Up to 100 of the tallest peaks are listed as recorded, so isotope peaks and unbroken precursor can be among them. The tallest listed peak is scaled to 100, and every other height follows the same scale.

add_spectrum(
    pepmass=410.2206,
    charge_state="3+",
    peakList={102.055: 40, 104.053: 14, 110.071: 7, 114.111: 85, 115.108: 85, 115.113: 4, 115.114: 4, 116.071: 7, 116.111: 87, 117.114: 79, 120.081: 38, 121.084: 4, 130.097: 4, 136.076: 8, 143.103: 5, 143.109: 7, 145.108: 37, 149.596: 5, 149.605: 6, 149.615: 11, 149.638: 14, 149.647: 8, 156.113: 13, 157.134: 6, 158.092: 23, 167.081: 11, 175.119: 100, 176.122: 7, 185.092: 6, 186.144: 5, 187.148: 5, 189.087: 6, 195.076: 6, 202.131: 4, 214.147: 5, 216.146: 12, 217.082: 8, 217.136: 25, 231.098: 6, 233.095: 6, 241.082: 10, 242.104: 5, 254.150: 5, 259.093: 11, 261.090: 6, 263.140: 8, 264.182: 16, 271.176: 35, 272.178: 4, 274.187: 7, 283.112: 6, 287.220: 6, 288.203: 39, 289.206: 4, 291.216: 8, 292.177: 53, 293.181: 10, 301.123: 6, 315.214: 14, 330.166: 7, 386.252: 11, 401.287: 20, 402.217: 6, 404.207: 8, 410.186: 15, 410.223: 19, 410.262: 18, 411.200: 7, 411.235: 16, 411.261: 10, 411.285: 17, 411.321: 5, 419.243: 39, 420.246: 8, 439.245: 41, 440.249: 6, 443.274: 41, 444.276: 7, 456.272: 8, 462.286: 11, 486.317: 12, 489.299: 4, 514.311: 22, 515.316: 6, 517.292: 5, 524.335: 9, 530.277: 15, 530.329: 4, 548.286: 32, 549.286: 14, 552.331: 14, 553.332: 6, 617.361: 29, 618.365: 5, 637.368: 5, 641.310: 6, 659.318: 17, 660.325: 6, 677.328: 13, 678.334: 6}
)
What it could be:
1. (itraq4)-FFIEEMIR - secure, 99%
PTMs: an iTRAQ 4-plex tag on the N-terminus | Chemical formula: C55[13C]3H89N12[15N]O14S | Theoretical neutral mass: 1227.6444 Da | Matched intensity: 66% | Cleavages seen: 7 of 7 | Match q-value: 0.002 | From protein: UDP-glucose 4-epimerase (Gale, Q8R059) | Protein positions: 161-168 | Order not fixed by the main ion series: none
Assignments: Imm-E (102.055); Imm-M (104.053); reporter ion (114.111); reporter ion (115.108); reporter ion (115.113); reporter ion (115.114); reporter ion (116.111); reporter ion (117.114); Imm-F (120.081); Imm-F+i (121.084); whole tag (145.108); y1-NH3 (158.092); y1 (175.119); y1+i (176.122); int. EE-CO (231.098); int. EM-CO (233.095); int. EE-H2O (241.082); int. EE (259.093); int. EM (261.090); a1 (264.182); y2-NH3 (271.176); y2-NH3+i (272.178); y2 (288.203); y2+i (289.206); b1 (292.177); b1+i (293.181); y5-H2O^2 (330.166); y3-NH3 (402.217); parent^3 (410.223); y3 (419.243); y3+i (420.246); b2 (439.245); b2+i (440.249); a3 (524.335); y4-H2O (530.277); y4 (548.286); y4+i (549.286); b3 (552.331); b3+i (553.332); y5-H2O (659.318); y5-H2O+i (660.325); y5 (677.328); y5+i (678.334)

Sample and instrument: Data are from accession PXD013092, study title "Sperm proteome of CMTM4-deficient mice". Sample from Mus musculus. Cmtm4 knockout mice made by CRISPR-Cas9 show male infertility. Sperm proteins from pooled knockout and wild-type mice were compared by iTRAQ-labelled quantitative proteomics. Conditions of this sample: material: sperm; itraq mix: Cmtm4 knockout and wild type. Peptides were produced with trypsin as the protease. Analysis was carried out on Q Exactive.